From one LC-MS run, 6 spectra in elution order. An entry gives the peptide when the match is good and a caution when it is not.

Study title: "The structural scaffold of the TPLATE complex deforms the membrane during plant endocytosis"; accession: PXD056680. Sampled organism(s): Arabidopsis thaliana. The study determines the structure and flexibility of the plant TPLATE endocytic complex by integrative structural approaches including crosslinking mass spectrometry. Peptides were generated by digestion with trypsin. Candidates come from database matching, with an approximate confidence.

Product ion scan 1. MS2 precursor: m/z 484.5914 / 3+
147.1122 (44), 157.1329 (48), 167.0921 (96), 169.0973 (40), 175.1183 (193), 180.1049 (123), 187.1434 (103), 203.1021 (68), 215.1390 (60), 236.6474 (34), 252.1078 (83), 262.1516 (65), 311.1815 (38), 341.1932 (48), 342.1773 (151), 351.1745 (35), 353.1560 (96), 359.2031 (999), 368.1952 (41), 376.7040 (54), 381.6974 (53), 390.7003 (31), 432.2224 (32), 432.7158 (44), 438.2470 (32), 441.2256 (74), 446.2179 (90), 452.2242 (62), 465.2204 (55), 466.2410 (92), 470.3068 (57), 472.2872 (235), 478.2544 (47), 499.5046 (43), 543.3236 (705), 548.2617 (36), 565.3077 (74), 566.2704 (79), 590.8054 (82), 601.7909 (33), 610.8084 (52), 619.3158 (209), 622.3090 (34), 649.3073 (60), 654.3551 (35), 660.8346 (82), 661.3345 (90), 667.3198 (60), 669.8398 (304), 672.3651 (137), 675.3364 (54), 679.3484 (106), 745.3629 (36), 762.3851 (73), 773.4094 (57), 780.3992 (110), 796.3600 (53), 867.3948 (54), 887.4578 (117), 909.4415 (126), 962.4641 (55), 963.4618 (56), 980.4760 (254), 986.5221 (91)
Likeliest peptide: LTGH(cam)VNTEALPSR (0.90)
Fragment matches:
147.1122 44 unknown
157.1329 48 unknown
167.0921 96 unknown
169.0973 40 unknown
175.1183 193 y1
180.1049 123 y3++
187.1434 103 a2
203.1021 68 unknown
215.1390 60 b2
236.6474 34 y4++
252.1078 83 internal-GH(cam)
262.1516 65 y2
311.1815 38 unknown
341.1932 48 y3-H2O
342.1773 151 y3-NH3
351.1745 35 internal-GH(cam)V
353.1560 96 internal-TGH(cam)
359.2031 999 y3
368.1952 41 unknown
376.7040 54 unknown
381.6974 53 b7-H2O++
390.7003 31 b7++
432.2224 32 unknown
432.7158 44 unknown
438.2470 32 a4
441.2256 74 unknown
446.2179 90 b8-H2O++
452.2242 62 internal-TGH(cam)V
465.2204 55 internal-GH(cam)VN
466.2410 92 b4
470.3068 57 unknown
472.2872 235 y4
478.2544 47 unknown
499.5046 43 unknown
543.3236 705 y5
548.2617 36 unknown
565.3077 74 b5
566.2704 79 unknown
590.8054 82 y10++
601.7909 33 unknown
610.8084 52 y11-NH3++
619.3158 209 y11++
622.3090 34 unknown
649.3073 60 unknown
654.3551 35 y6-H2O
660.8346 82 y12-H2O++
661.3345 90 b6-H2O
667.3198 60 unknown
669.8398 304 y12++
672.3651 137 y6
675.3364 54 unknown
679.3484 106 b6
745.3629 36 unknown
762.3851 73 b7-H2O
773.4094 57 y7
780.3992 110 b7
796.3600 53 unknown
867.3948 54 unknown
887.4578 117 y8
909.4415 126 b8
962.4641 55 b9-H2O
963.4618 56 b9-H2O iso1
980.4760 254 b9
986.5221 91 y9

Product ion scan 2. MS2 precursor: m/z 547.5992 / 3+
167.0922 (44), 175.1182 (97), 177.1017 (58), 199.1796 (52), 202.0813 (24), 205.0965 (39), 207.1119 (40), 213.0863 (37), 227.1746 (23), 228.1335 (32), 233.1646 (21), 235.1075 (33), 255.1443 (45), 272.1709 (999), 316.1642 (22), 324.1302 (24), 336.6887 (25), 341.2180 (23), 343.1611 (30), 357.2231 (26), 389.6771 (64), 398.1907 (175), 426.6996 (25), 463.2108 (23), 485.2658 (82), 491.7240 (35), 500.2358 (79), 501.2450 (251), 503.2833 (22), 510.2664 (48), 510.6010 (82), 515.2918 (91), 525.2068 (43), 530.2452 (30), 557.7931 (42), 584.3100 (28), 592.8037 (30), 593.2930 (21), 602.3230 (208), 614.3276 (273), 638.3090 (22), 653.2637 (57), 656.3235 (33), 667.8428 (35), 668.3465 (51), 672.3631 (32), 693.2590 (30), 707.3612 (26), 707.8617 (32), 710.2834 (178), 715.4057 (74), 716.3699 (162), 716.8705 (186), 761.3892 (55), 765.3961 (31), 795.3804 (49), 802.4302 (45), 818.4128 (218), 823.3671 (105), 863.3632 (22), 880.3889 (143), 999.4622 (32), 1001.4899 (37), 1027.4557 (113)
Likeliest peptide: SNEH(cam)QGIGFLNDPR (0.40); or (cam)-SNEHQGIGFLNDPR (0.25); or SNE(cam)HQGIGFLNDPR (0.10)
Fragment matches for the leading candidate:
167.0922 44 unknown
175.1182 97 y1
177.1017 58 internal-GF-CO
199.1796 52 unknown
202.0813 24 b2
205.0965 39 internal-GF
207.1119 40 unknown
213.0863 37 internal-DP
227.1746 23 unknown
228.1335 32 internal-LN
233.1646 21 unknown
235.1075 33 unknown
255.1443 45 y2-NH3
272.1709 999 y2
316.1642 22 unknown
324.1302 24 internal-EH(cam)
336.6887 25 unknown
341.2180 23 unknown
343.1611 30 internal-LND
357.2231 26 unknown
389.6771 64 unknown
398.1907 175 unknown
426.6996 25 unknown
463.2108 23 unknown
485.2658 82 unknown
491.7240 35 unknown
500.2358 79 unknown
501.2450 251 y4
503.2833 22 unknown
510.2664 48 unknown
510.6010 82 unknown
515.2918 91 unknown
525.2068 43 b4
530.2452 30 unknown
557.7931 42 unknown
584.3100 28 unknown
592.8037 30 unknown
593.2930 21 unknown
602.3230 208 unknown
614.3276 273 y5
638.3090 22 unknown
653.2637 57 b5
656.3235 33 unknown
667.8428 35 unknown
668.3465 51 unknown
672.3631 32 unknown
693.2590 30 b6-NH3
707.3612 26 unknown
707.8617 32 unknown
710.2834 178 b6
715.4057 74 unknown
716.3699 162 unknown
716.8705 186 unknown
761.3892 55 y6
765.3961 31 unknown
795.3804 49 unknown
802.4302 45 unknown
818.4128 218 y7
823.3671 105 b7
863.3632 22 b8-NH3
880.3889 143 b8
999.4622 32 a9
1001.4899 37 unknown
1027.4557 113 b9

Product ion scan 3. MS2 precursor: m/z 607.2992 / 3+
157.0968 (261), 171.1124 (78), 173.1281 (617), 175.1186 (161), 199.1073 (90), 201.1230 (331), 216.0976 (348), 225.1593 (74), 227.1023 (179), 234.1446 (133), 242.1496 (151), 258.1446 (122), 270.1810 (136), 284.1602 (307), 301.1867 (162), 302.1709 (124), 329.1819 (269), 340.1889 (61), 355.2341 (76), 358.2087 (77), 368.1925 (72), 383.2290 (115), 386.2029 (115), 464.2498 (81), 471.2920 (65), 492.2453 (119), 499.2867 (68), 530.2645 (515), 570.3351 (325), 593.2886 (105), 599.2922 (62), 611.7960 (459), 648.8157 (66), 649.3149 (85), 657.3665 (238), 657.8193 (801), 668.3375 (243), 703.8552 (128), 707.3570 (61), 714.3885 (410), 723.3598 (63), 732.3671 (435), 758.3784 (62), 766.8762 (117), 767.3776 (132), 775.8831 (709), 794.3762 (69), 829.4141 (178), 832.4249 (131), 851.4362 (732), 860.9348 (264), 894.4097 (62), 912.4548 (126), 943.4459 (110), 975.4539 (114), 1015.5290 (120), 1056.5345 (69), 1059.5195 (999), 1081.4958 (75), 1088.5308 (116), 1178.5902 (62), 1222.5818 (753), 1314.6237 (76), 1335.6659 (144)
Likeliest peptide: VPNGDIFEASRAGDVDR via the M+2 peak (0.50)
Fragment matches:
157.0968 261 unknown
171.1124 78 unknown
173.1281 617 unknown
175.1186 161 y1
199.1073 90 unknown
201.1230 331 unknown
216.0976 348 unknown
225.1593 74 unknown
227.1023 179 unknown
234.1446 133 unknown
242.1496 151 unknown
258.1446 122 unknown
270.1810 136 unknown
284.1602 307 unknown
301.1867 162 unknown
302.1709 124 unknown
329.1819 269 unknown
340.1889 61 unknown
355.2341 76 unknown
358.2087 77 unknown
368.1925 72 b4
383.2290 115 unknown
386.2029 115 unknown
464.2498 81 unknown
471.2920 65 unknown
492.2453 119 unknown
499.2867 68 unknown
530.2645 515 unknown
570.3351 325 unknown
593.2886 105 unknown
599.2922 62 unknown
611.7960 459 y11++
648.8157 66 b13-H2O++
649.3149 85 b13-NH3++
657.3665 238 unknown
657.8193 801 b13++
668.3375 243 y12++
703.8552 128 unknown
707.3570 61 unknown
714.3885 410 unknown
723.3598 63 unknown
732.3671 435 unknown
758.3784 62 unknown
766.8762 117 unknown
767.3776 132 unknown
775.8831 709 unknown
794.3762 69 unknown
829.4141 178 unknown
832.4249 131 unknown
851.4362 732 unknown
860.9348 264 unknown
894.4097 62 unknown
912.4548 126 unknown
943.4459 110 b9
975.4539 114 unknown
1015.5290 120 unknown
1056.5345 69 unknown
1059.5195 999 unknown
1081.4958 75 unknown
1088.5308 116 unknown
1178.5902 62 unknown
1222.5818 753 y11
1314.6237 76 b13
1335.6659 144 y12

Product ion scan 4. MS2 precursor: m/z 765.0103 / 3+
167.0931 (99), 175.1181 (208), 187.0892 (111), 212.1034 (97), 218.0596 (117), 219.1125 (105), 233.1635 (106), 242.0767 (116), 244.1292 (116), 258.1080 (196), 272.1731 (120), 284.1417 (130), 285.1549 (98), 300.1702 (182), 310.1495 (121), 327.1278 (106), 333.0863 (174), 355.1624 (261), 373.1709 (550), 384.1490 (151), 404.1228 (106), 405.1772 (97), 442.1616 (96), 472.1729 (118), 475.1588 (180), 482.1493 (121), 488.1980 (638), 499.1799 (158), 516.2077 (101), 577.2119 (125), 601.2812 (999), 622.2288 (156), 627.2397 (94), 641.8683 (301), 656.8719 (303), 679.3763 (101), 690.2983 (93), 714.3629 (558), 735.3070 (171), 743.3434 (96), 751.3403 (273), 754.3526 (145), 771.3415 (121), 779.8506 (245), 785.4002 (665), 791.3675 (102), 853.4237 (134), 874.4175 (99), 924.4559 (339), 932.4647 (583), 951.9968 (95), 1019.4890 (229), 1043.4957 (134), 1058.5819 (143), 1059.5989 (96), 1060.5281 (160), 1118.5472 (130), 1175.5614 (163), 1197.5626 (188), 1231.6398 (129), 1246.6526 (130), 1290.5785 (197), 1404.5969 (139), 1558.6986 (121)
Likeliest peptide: GC(cam)DAAFIGPNDDQFAILDED(-h2o)K (0.75); or GC(cam)DAAFIGPNDDQFAILDE(-h2o)DK (0.10)
Fragment matches for the leading candidate:
167.0931 99 unknown
175.1181 208 unknown
187.0892 111 y3++
212.1034 97 internal-PN
218.0596 117 b2
219.1125 105 internal-AF
233.1635 106 unknown
242.0767 116 unknown
244.1292 116 y2
258.1080 196 internal-DAA
272.1731 120 unknown
284.1417 130 unknown
285.1549 98 unknown
300.1702 182 unknown
310.1495 121 unknown
327.1278 106 internal-PND
333.0863 174 b3
355.1624 261 y3-H2O
373.1709 550 y3
384.1490 151 internal-GPND
404.1228 106 b4
405.1772 97 internal-DAAF
442.1616 96 unknown
472.1729 118 unknown
475.1588 180 b5
482.1493 121 unknown
488.1980 638 y4
499.1799 158 unknown
516.2077 101 unknown
577.2119 125 unknown
601.2812 999 y5
622.2288 156 b6
627.2397 94 unknown
641.8683 301 unknown
656.8719 303 unknown
679.3763 101 unknown
690.2983 93 unknown
714.3629 558 y6
735.3070 171 b7
743.3434 96 unknown
751.3403 273 y13++
754.3526 145 unknown
771.3415 121 y14-NH3++
779.8506 245 y14++
785.4002 665 y7
791.3675 102 unknown
853.4237 134 unknown
874.4175 99 unknown
924.4559 339 unknown
932.4647 583 y8
951.9968 95 unknown
1019.4890 229 unknown
1043.4957 134 y9-NH3
1058.5819 143 unknown
1059.5989 96 unknown
1060.5281 160 y9
1118.5472 130 unknown
1175.5614 163 y10
1197.5626 188 unknown
1231.6398 129 unknown
1246.6526 130 unknown
1290.5785 197 y11
1404.5969 139 unknown
1558.6986 121 y14

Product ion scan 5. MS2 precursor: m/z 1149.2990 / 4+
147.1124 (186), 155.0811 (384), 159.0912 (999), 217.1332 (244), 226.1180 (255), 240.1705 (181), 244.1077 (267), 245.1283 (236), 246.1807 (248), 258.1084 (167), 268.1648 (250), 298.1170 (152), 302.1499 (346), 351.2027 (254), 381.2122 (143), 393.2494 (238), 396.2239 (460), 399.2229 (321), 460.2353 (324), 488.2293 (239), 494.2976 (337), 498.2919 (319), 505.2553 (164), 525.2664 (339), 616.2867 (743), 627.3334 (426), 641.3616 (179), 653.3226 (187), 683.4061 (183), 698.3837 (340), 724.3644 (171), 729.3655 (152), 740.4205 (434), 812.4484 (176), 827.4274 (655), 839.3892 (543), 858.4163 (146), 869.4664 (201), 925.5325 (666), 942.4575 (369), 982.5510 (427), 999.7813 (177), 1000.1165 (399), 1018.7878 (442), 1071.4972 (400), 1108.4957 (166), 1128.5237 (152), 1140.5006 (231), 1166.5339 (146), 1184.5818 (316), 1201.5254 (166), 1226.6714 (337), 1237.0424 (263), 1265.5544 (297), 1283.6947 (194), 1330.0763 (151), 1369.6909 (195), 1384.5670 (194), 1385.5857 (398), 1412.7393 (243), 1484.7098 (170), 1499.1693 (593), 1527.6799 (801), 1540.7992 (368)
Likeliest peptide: not identified

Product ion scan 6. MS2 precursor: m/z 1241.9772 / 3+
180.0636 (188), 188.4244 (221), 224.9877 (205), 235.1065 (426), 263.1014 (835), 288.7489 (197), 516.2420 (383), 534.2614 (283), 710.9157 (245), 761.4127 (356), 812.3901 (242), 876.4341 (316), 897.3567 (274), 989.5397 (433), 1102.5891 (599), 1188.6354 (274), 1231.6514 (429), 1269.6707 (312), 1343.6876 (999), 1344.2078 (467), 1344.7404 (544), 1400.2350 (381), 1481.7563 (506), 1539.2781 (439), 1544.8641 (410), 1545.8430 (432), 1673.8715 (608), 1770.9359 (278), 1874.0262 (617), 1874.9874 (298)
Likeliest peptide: DFIGTLDYIFYTADTLTVESLLELLDEESLRK via the M+1 peak (0.90)
Fragment matches:
180.0636 188 unknown
188.4244 221 unknown
224.9877 205 unknown
235.1065 426 a2
263.1014 835 b2
288.7489 197 unknown
516.2420 383 b5-H2O
534.2614 283 b5
710.9157 245 unknown
761.4127 356 y6
812.3901 242 unknown
876.4341 316 y7
897.3567 274 unknown
989.5397 433 y8
1102.5891 599 y9
1188.6354 274 unknown
1231.6514 429 y10
1269.6707 312 y22++
1343.6876 999 unknown
1344.2078 467 unknown
1344.7404 544 y11
1400.2350 381 unknown
1481.7563 506 unknown
1539.2781 439 unknown
1544.8641 410 y13
1545.8430 432 unknown
1673.8715 608 y14
1770.9359 278 unknown
1874.0262 617 y16
1874.9874 298 unknown